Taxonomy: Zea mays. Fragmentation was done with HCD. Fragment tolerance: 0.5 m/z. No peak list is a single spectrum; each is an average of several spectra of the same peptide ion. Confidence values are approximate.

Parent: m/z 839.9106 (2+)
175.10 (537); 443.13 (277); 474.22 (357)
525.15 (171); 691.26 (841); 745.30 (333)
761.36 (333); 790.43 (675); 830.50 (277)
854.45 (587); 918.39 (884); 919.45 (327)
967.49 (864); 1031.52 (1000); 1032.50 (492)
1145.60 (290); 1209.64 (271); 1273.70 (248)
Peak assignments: 175.10 = y1 +R | 691.26 = y5 | 790.43 = y6 +V | 918.39 = y7 +Q | 1031.52 = y8 +L | 1273.70 = y10 +EI | 761.36 = b6 | 830.50 = precursor-H2O++ | 919.45 = y7 13C | 1032.50 = y8 13C
Candidate: M(ox)EEEILQVIQM(ox)QR - 99%
Bond coverage: 6 of 12 | Order not fixed by the main ion series: M1-E3, E4-I5, I9-Q12